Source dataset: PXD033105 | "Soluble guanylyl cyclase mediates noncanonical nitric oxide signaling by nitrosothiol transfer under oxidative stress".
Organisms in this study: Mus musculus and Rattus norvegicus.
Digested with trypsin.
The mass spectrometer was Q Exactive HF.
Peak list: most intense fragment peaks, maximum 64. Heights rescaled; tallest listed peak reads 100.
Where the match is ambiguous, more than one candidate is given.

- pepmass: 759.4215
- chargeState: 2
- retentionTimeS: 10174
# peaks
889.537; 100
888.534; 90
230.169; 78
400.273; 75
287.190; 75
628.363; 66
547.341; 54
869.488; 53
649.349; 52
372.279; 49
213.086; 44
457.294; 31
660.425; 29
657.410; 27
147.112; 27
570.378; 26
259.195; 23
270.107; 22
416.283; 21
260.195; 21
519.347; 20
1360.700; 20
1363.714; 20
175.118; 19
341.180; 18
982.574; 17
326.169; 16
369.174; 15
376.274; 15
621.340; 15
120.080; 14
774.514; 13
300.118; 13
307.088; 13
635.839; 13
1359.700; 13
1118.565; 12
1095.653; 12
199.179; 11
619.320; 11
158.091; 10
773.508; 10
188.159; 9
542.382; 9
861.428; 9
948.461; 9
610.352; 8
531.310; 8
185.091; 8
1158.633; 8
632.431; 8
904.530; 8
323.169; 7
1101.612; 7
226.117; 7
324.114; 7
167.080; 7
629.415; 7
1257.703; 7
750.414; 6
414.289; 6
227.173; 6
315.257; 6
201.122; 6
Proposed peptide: (tmt)-GLGLSPDLIVC(mmts)R
Reliability: very strong
PTMs: a TMT 6/10/11-plex tag on the N-terminus and methylthio (MMTS) blocking on C11
Molecular formula: C63[13C]4H117N16[15N]O18S2
Calculated monoisotopic mass: 1516.8308 Da
Share of listed intensity explained: 45%
Backbone bonds with an ion: 10 of 11
Precursor neutral mass: 1516.828 Da
Ions assigned: [(175.118, "y1"), (324.114, "y2"), (649.349, "y5"), (861.428, "y7"), (948.461, "y8"), (1118.565, "y10"), (287.190, "b1"), (400.273, "b2"), (457.294, "b3"), (570.378, "b4"), (657.410, "b5"), (869.488, "b7"), (982.574, "b8"), (1095.653, "b9"), (158.091, "y1-NH3"), (307.088, "y2-NH3"), (259.195, "a1"), (372.279, "a2"), (542.382, "a4"), (629.415, "a5"), (750.414, "prec-H2O(2+)"), (300.118, "SPD internal"), (326.169, "PDL internal"), (230.169, "cleaved tag")]